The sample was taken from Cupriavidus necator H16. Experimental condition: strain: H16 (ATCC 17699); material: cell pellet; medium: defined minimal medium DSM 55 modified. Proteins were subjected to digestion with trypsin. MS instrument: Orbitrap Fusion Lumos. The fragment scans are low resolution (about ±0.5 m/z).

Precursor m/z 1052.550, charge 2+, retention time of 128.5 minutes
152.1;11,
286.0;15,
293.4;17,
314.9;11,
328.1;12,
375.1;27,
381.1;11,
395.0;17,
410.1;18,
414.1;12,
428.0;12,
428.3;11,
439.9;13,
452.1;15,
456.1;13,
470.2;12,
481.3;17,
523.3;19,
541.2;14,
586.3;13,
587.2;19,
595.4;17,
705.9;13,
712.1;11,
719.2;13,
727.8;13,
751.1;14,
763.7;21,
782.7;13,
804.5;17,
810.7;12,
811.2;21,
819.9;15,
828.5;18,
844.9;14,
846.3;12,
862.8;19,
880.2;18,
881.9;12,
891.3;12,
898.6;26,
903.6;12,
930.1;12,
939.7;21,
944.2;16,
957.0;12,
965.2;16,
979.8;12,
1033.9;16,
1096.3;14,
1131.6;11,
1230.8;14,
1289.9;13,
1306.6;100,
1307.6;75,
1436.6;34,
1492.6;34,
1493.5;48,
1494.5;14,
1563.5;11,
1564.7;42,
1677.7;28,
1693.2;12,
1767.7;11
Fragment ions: 375.1 [y3+]; 811.2 [y7+]; 1096.3 [y10+]; 1306.6 [y12+]; 1492.6 [y14+]; 1563.5 [y15+]; 428.0 [b5+]; 541.2 [b6+]; 410.1 [b5-H2O+]; 523.3 [b6-H2O+]; 1307.6 [y12+ isotope]
Putative IDs: {"ALATALAGEPIDAVYASDLSR": 0.90}
Molecular formula: C92H150N24O32
Monoisotopic mass: 2103.0848 Da
Intensity explained: 29%
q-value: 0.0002
From protein: Histidine phosphatase family protein (pgam2, Q0KEC8)
Organism: Cupriavidus necator
Measured neutral mass: 2103.085 Da